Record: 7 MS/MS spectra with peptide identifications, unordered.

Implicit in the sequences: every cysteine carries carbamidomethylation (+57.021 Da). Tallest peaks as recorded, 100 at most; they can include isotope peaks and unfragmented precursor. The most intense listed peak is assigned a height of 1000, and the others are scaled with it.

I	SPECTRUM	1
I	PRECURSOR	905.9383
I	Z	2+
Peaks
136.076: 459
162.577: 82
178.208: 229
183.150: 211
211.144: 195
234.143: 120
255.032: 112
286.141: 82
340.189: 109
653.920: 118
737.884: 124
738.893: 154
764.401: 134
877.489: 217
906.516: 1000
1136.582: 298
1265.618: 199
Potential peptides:
#1 GDYPLECVLTMANISK, 0.90
Elemental formula: C78H127N19O26S2
Matched intensity: 51%
Bond coverage: 5 of 15
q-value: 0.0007
Protein: Pyruvate kinase (LOC113500423, A0A7E5W8P4)
Position in protein: 373-388
Precursor neutral mass: 1809.862 Da
Order not fixed by the main ion series: G1-L5, C7-V8, T10-I14, S15-K16
Annotation: 136.076 = imm. Y, 1136.582 = y10, 877.489 = y8, 183.150 = int(PL-CO), 1265.618 = y11, 211.144 = int(PL), 764.401 = y7, 234.143 = y2, 340.189 = int(PLE)

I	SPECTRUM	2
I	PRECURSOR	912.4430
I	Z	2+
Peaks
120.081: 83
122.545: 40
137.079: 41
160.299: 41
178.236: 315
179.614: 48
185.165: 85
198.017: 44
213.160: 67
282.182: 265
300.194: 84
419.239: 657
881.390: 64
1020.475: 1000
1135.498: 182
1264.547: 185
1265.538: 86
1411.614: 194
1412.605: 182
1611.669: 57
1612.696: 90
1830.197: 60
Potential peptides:
#1 IVSLFEDPTNSSDPFR, 0.90
Elemental formula: C81H122N20O28
Matched intensity: 72%
Bond coverage: 7 of 15
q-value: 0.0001
Precursor neutral mass: 1822.871 Da
Order not fixed by the main ion series: I1-V2, P8-D13, P14-R16
Annotation: 1020.475 = y9, 419.239 = y3, 282.182 = b3-H2O, 1411.614 = y12, 1264.547 = y11, 1135.498 = y10, 185.165 = a2, 300.194 = b3, 120.081 = imm. F, 213.160 = b2

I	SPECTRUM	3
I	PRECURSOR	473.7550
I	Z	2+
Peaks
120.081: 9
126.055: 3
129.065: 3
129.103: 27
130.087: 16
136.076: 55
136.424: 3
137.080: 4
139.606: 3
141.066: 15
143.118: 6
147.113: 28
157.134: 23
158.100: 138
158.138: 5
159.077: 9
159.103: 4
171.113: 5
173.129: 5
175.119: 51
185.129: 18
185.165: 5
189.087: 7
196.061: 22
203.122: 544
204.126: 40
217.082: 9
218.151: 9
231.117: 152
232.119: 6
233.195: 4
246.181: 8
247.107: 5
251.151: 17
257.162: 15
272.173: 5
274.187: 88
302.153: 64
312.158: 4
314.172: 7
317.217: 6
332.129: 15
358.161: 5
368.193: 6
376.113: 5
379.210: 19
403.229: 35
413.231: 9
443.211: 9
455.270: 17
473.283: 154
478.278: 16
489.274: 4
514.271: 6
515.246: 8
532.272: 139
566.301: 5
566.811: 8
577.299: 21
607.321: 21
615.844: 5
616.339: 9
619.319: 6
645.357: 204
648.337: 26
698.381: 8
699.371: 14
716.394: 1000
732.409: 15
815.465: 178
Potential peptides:
#1 MVALEEVR, 0.99
Elemental formula: C40H71N11O13S
Matched intensity: 77%
Bond coverage: 7 of 7
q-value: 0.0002
Precursor neutral mass: 945.495 Da
Order not fixed by the main ion series: none
Annotation: 716.394 = y6, 203.122 = a2, 645.357 = y5, 815.465 = y7, 231.117 = b2, 532.272 = y4, 274.187 = y2, 302.153 = b3, 175.119 = y1, 204.126 = a2 isotope, 403.229 = y3, 157.134 = int(AL-CO), 185.129 = int(AL), 257.162 = y2-NH3, 699.371 = y6-NH3, 443.211 = int(ALEE), 515.246 = y4-NH3, 698.381 = y6-H2O, 314.172 = int(ALE), 232.119 = b2 isotope, 143.118 = int(VA-CO), 171.113 = int(VA), 358.161 = int(EEV), 158.138 = int(AL-CO) isotope

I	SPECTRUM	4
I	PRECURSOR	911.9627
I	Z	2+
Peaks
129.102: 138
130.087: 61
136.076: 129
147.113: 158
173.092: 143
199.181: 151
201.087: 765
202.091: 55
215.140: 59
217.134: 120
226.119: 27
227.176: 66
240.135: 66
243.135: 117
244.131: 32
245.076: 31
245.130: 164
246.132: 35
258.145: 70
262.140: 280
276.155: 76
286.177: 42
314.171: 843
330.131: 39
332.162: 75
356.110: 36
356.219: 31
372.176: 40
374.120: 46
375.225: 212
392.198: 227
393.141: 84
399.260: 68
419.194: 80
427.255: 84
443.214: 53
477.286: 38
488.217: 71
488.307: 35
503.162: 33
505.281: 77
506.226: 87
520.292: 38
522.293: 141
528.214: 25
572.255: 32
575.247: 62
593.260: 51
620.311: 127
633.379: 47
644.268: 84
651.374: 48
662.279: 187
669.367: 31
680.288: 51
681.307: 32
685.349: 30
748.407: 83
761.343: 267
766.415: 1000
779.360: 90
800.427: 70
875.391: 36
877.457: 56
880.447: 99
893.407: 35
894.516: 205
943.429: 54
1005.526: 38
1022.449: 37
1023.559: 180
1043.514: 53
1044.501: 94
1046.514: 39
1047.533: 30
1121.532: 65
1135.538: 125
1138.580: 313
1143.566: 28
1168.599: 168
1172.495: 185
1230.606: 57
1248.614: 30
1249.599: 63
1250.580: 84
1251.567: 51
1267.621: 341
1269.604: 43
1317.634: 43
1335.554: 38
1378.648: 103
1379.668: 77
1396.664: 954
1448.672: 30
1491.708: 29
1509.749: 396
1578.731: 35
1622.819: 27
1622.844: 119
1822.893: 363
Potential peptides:
#1 AELIEEDEKPFFIDK, 0.99
Elemental formula: C84H127N17O28
Matched intensity: 67%
Bond coverage: 13 of 14
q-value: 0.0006
Protein: Deoxynucleotidyltransferase terminal-interacting protein 2 (LOC113494537, A0A7E5VK73)
Position in protein: 17-31
Precursor neutral mass: 1821.911 Da
Order not fixed by the main ion series: A1-E2
Annotation: 766.415 = y6, 1396.664 = y11, 314.171 = b3, 201.087 = b2, 1509.749 = y12, 1267.621 = y10, 1138.580 = y9, 262.140 = y2, 392.198 = int(PFF), 375.225 = y3, 894.516 = y7, 1023.559 = y8, 245.130 = int(PF), 147.113 = y1, 199.181 = int(LI-CO), 173.092 = a2, 522.293 = y4, 129.102 = y1-H2O, 620.311 = int(PFFID), 217.134 = int(PF-CO), 243.135 = int(EL), 1378.648 = y11-H2O, 427.255 = b4, 748.407 = y6-H2O, 505.281 = int(PFFI), 258.145 = int(EK), 399.260 = a4, 240.135 = int(EK-H2O), 227.176 = int(LI), 130.087 = y1-NH3, 215.140 = int(EL-CO), 202.091 = b2 isotope, 374.120 = int(EED), 286.177 = a3, 372.176 = int(IEE), 520.292 = int(KPFF), 356.110 = int(EED-H2O), 246.132 = int(PF) isotope, 503.162 = int(EEDE), 244.131 = y2-H2O, 245.076 = int(ED), 356.219 = int(ELI), 669.367 = y5, 1622.819 = y13

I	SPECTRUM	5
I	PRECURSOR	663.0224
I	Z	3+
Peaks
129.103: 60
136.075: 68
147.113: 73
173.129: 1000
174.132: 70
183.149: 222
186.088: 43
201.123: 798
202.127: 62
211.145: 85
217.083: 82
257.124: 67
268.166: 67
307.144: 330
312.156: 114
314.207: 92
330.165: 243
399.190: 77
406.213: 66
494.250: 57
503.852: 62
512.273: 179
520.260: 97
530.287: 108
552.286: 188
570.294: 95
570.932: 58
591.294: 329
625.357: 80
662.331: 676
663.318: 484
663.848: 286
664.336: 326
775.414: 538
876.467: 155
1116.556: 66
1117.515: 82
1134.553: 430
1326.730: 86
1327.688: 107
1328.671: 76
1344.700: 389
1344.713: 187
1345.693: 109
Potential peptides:
#1 TVISELPLGSNTLAANVCK, 0.99
Elemental formula: C85H147N23O29S
Matched intensity: 69%
Bond coverage: 12 of 18
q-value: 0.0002
Precursor neutral mass: 1986.045 Da
Order not fixed by the main ion series: T1-V2, S4-E5, P7-L8, G9-N11, L13-A14
Annotation: 173.129 = a2, 201.123 = b2, 775.414 = y7, 1134.553 = y11, 1344.700 = y13, 307.144 = y2, 591.294 = y5, 330.165 = int(ISE), 183.149 = int(LP-CO), 512.273 = b5-H2O, 876.467 = y8, 312.156 = int(ISE-H2O), 1345.693 = y13 isotope, 530.287 = b5, 1327.688 = y13-NH3, 520.260 = y4, 314.207 = b3, 211.145 = int(LP), 217.083 = int(SE), 1117.515 = y11-NH3, 625.357 = b6-H2O, 147.113 = y1, 174.132 = a2 isotope, 257.124 = int(AAN), 268.166 = int(PLG), 1116.556 = y11-H2O, 406.213 = y3, 202.127 = b2 isotope, 129.103 = y1-H2O, 186.088 = int(AN)

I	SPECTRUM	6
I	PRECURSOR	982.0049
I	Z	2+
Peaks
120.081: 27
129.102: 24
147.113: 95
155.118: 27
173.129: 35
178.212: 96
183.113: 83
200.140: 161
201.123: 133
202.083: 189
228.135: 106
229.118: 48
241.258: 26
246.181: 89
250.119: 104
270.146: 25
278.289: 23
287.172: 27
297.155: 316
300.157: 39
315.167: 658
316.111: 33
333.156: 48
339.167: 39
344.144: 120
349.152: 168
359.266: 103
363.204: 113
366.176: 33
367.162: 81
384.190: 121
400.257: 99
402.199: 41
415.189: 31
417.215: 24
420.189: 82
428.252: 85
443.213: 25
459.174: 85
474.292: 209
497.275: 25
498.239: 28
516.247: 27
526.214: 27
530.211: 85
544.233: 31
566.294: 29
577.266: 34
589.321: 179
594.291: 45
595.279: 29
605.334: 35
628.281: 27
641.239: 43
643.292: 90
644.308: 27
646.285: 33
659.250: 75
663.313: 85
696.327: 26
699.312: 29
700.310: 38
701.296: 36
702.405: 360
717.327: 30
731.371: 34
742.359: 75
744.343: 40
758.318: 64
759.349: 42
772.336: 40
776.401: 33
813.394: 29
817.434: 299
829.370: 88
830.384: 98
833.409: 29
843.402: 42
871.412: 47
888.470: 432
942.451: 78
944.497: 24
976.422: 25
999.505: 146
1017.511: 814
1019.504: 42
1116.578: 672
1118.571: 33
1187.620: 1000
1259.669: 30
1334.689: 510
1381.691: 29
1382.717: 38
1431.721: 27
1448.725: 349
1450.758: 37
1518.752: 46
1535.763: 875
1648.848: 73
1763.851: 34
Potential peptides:
#1 ISNLSNFAVEADLDDLVK, 0.99
Elemental formula: C86H139N21O31
Matched intensity: 76%
Bond coverage: 16 of 17
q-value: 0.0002
Precursor neutral mass: 1961.995 Da
Order not fixed by the main ion series: I1-S2
Annotation: 1187.620 = y11, 1535.763 = y14, 1017.511 = y9, 1116.578 = y10, 315.167 = b3, 1334.689 = y12, 888.470 = y8, 702.405 = y6, 1448.725 = y13, 297.155 = b3-H2O, 817.434 = y7, 474.292 = y4, 202.083 = int(SN), 589.321 = y5, 349.152 = int(SNF), 200.140 = int(NL-CO), 999.505 = y9-H2O, 201.123 = b2, 344.144 = int(DLD), 228.135 = int(NL), 359.266 = y3, 400.257 = a4, 147.113 = y1, 246.181 = y2, 459.174 = int(DLDD), 428.252 = b4, 183.113 = b2-H2O, 420.189 = int(SNFA), 1648.848 = y15, 333.156 = int(NFA), 229.118 = int(VE), 402.199 = int(SNLS), 300.157 = int(AVE), 173.129 = a2, 776.401 = b7, 120.081 = imm. F, 287.172 = a3, 497.275 = b5-H2O, 443.213 = int(DDLV), 129.102 = y1-H2O

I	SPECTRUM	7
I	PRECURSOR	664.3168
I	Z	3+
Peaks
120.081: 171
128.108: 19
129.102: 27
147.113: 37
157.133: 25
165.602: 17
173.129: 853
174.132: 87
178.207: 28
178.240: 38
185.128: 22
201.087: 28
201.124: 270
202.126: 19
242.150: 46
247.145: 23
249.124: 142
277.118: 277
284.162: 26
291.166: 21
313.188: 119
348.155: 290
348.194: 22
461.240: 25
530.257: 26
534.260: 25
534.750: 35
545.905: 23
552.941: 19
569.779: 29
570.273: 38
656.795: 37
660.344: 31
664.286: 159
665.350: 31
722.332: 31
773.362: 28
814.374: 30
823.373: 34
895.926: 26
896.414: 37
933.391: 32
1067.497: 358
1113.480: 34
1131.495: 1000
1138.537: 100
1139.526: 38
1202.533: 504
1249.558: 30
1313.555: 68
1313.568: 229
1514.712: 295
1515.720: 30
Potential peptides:
#1 TVFEALQAPTCHENM[Oxidation]VK, 0.99
Elemental formula: C85H135N23O28S2
Matched intensity: 83%
Bond coverage: 8 of 16
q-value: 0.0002
Precursor neutral mass: 1989.929 Da
Order not fixed by the main ion series: T1-V2, A5-Q7, P9-T10, H12-V16
Annotation: 1131.495 = y9, 173.129 = a2, 1202.533 = y10, 1067.497 = y9-CH4SO, 1514.712 = y13, 348.155 = int(FEA), 277.118 = int(FE), 201.124 = b2, 120.081 = imm. F, 249.124 = int(FE-CO), 313.188 = int(ALQ), 1138.537 = y10-CH4SO, 174.132 = a2 isotope, 1313.555 = y11-NH3, 242.150 = int(LQ), 147.113 = y1, 656.795 = y11-H2O^2, 1113.480 = y9-H2O, 933.391 = y7, 1515.720 = y13 isotope, 773.362 = y6, 201.087 = int(EA), 129.102 = y1-H2O, 530.257 = b5-H2O, 461.240 = int(FEAL), 157.133 = int(AL-CO), 247.145 = int(VF), 185.128 = int(AL), 348.194 = b3, 202.126 = b2 isotope

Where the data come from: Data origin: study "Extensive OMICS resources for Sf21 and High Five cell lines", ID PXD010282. Species in the dataset: Spodoptera frugiperda and Trichoplusia ni. Proteins were digested with trypsin. Processing: isotope clusters collapsed and converted to charge 1; other peaks left as measured.